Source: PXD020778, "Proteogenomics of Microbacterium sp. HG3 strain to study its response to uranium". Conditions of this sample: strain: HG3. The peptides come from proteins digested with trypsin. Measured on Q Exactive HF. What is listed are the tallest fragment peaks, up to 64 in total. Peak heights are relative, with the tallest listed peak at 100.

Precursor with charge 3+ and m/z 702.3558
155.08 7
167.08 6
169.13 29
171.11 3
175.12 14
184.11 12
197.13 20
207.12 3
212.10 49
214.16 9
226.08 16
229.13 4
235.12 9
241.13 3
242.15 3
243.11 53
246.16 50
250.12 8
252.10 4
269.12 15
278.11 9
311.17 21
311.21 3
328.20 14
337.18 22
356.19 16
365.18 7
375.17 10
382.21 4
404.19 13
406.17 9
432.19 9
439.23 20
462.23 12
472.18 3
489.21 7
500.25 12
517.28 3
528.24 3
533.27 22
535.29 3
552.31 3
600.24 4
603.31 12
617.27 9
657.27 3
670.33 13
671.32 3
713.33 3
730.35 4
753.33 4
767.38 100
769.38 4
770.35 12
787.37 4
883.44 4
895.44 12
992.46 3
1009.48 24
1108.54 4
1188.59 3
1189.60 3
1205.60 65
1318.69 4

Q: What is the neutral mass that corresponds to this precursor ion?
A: Taking the proton mass 1.00728 off the m/z and then multiplying by 3 gives 2104.046 Da.

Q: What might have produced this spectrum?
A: IGPNYNQLPVNQPHASEAR
Certainty: 99%
Alternative assignments: none found

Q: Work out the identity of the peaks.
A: 155.08: internal GP, 169.13: internal PV-28, 171.11: b2, 175.12: y1, 184.11: internal PN-28, 197.13: internal PV, 207.12: internal PH-28, 212.10: internal PN, 214.16: internal QL-28, 229.13: y2-17, 235.12: internal PH, 242.15: internal QL, 243.11: internal NQ, 246.16: y2, 250.12: internal NY-28, 269.12: internal GPN, 278.11: internal NY, 311.17: internal PVN, 356.19: internal NQL, 365.18: b4-17, 375.17: internal PNY, 382.21: b4, 406.17: internal YNQ, 432.19: internal GPNY, 439.23: internal PVNQ, 462.23: y4, 489.21: internal PNYN, 528.24: b5-17, 533.27: y5, 603.31: y11(2+), 617.27: internal PNYNQ, 670.33: y6, 730.35: internal PNYNQL, 767.38: y7, 770.35: b7-17, 787.37: b7, 883.44: b8-17, 895.44: y8, 992.46: y9-17, 1009.48: y9, 1108.54: y10, 1205.60: y11, 1318.69: y12

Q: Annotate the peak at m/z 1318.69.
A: The ion y12 accounts for m/z 1318.69: the last 12 residues (LPVNQPHASEAR), charge 1+.

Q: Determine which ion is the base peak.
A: m/z 767.38 is due to y7, that is, the last 7 residues (PHASEAR), charge 1+.

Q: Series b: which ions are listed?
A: b2, b4 and b7.